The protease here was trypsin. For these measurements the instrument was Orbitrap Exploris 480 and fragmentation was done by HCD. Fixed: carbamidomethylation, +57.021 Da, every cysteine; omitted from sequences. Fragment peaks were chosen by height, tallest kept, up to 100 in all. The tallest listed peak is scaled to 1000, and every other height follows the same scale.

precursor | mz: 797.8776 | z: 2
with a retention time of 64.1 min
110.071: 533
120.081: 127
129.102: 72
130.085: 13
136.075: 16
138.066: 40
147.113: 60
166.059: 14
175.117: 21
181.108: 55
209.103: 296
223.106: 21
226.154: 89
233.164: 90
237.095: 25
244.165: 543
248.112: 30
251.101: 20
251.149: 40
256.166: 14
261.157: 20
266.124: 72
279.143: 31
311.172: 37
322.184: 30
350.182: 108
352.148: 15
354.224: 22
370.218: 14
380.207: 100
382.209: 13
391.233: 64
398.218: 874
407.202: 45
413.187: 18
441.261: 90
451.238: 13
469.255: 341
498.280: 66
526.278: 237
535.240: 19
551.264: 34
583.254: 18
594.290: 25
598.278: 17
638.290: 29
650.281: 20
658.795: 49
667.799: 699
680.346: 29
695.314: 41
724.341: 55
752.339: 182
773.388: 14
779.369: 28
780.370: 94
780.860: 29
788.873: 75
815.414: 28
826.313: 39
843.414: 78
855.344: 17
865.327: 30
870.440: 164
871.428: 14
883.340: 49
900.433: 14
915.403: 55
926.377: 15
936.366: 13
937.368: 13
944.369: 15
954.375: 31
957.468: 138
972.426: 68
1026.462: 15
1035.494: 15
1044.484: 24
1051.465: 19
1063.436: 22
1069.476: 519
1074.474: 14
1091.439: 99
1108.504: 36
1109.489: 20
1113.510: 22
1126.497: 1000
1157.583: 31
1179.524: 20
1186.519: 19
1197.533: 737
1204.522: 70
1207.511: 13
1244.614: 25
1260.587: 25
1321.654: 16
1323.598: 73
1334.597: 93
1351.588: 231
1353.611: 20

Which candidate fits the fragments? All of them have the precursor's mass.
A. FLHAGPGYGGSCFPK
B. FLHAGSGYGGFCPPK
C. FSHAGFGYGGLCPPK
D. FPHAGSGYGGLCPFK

Best fit: A
Compare the matched b and y ions: 26 for A, 14 for B, 4 for C and 6 for D.

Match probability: 99%
Ion assignments: 110.071 immonium H, 120.081 immonium F, 129.102 y1-18, 130.085 y1-17, 136.075 immonium Y, 147.113 y1, 181.108 int(HA-28), 209.103 int(HA), 226.154 y2-18, 233.164 a2, 244.165 y2, 251.149 int(LH), 261.157 b2, 266.124 int(HAG), 380.207 b3-18, 391.233 y3, 398.218 b3, 441.261 a4, 469.255 b4, 498.280 a5, 526.278 b5, 535.240 y10^2, 551.264 y4, 638.290 y5, 658.795 y13-18^2, 667.799 y13^2, 680.346 b7, 695.314 y6, 724.341 y14^2, 752.339 y7, 788.873 p-18^2, 815.414 a8, 843.414 b8, 900.433 b9, 915.403 y8, 972.426 y9, 1044.484 b11, 1051.465 y10-18, 1069.476 y10, 1126.497 y11, 1179.524 y12-18, 1197.533 y12, 1204.522 b12, 1323.598 a13, 1334.597 y13, 1351.588 b13
Looks chimeric with: SYTSSLSPGNEQLGR/2 at m/z 798.39, with 175.117 y1, 251.101 b2, 352.148 b3, 773.388 y7, 870.440 y8, 957.468 y9, 1157.583 y11, 1244.614 y12